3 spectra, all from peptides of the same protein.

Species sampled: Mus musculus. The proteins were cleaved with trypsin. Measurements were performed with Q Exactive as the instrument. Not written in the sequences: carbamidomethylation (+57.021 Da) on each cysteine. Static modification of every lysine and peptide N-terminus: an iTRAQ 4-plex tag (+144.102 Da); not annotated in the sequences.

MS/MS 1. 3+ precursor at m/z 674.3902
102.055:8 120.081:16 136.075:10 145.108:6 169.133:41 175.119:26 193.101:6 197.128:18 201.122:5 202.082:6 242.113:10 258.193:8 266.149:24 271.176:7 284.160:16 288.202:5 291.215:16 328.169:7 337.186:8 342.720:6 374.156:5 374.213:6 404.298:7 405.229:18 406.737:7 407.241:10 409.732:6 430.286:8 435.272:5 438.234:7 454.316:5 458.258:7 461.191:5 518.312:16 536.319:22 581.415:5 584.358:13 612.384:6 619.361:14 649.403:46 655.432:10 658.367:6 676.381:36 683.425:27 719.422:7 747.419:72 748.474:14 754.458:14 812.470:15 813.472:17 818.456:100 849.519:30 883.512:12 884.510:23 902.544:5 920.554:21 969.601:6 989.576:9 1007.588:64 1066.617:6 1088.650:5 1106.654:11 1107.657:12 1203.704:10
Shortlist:
  LM(ox)ITGAAPVSATVLTFLR [99%]
Peak annotations: 175.119 (y1 +R) | 288.202 (y2 +L) | 435.272 (y3 +F) | 536.319 (y4 +T) | 649.403 (y5 +L) | 748.474 (y6 +V) | 849.519 (y7 +T) | 920.554 (y8 +A) | 1007.588 (y9 +S) | 1106.654 (y10 +V) | 1203.704 (y11 +P) | 258.193 (b1 +L) | 405.229 (b2 +M(ox)) | 518.312 (b3 +I) | 619.361 (b4 +T) | 676.381 (b5 +G) | 747.419 (b6 +A) | 818.456 (b7 +A) | 271.176 (y2-NH3) | 902.544 (y8-H2O) | 989.576 (y9-H2O) | 1088.650 (y10-H2O) | 454.316 (b3-CH4SO) | 612.384 (b5-CH4SO) | 658.367 (b5-H2O) | 683.425 (b6-CH4SO) | 754.458 (b7-CH4SO) | 719.422 (a6) | 169.133 (PV-CO internal) | 197.128 (PV internal) | 201.122 (TV internal) | 266.149 (PVS-H2O internal) | 284.160 (PVS internal) | 120.081 (immonium F) | 145.108 (tag ion) | 1107.657 (y10 13C)

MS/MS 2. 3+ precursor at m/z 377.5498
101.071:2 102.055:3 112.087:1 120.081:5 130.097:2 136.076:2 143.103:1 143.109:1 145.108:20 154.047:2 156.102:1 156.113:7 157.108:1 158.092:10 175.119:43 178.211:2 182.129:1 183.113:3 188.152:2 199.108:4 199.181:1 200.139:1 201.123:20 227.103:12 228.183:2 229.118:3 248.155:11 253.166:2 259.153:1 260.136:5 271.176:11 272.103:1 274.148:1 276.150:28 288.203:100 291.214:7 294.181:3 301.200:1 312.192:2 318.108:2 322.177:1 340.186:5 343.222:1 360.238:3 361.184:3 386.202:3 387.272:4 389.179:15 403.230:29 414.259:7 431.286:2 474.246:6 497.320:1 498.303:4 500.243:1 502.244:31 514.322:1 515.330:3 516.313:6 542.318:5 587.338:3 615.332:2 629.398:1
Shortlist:
  MPELIDIR [99%]
Peak annotations: 175.119 (y1 +R) | 288.203 (y2 +I) | 403.230 (y3 +D) | 516.313 (y4 +I) | 629.398 (y5 +L) | 276.150 (b1 +M) | 502.244 (b3 +PE) | 615.332 (b4 +L) | 157.108 (y1-H2O) | 158.092 (y1-NH3) | 271.176 (y2-NH3) | 386.202 (y3-NH3) | 498.303 (y4-H2O) | 248.155 (a1) | 474.246 (a3) | 587.338 (a4) | 199.108 (PE-CO internal) | 201.123 (ID-CO internal) | 227.103 (PE internal) | 229.118 (ID internal) | 322.177 (PEL-H2O internal) | 340.186 (PEL internal) | 102.055 (immonium E) | 112.087 (immonium R-NH3) | 145.108 (tag ion)

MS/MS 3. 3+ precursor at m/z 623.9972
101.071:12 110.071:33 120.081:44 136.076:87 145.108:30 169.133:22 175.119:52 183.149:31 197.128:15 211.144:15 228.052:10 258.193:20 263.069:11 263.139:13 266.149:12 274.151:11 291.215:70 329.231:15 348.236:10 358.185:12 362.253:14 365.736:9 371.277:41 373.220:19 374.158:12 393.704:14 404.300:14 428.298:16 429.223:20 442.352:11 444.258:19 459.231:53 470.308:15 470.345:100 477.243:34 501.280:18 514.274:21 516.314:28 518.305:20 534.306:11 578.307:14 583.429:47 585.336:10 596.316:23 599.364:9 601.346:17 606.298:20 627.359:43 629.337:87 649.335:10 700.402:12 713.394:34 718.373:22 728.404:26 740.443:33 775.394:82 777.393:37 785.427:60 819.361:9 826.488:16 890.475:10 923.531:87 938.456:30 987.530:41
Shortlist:
  IIVIM(ox)DSYGSDLVER [99%]
Peak annotations: 175.119 (y1 +R) | 516.314 (y4 +LVE) | 718.373 (y6 +SD) | 775.394 (y7 +G) | 938.456 (y8 +Y) | 258.193 (b1 +I) | 371.277 (b2 +I) | 470.345 (b3 +V) | 583.429 (b4 +I) | 442.352 (a3) | 136.076 (immonium Y) | 145.108 (tag ion)

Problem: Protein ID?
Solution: Long-chain-fatty-acid--CoA ligase 1 (Acsl1, P41216).

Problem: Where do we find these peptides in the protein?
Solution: MPELIDIR (12-19), IIVIMDSYGSDLVER (224-238), LMITGAAPVSATVLTFLR (431-448).

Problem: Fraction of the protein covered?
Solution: Covered: 41 of 699 residues = 6%.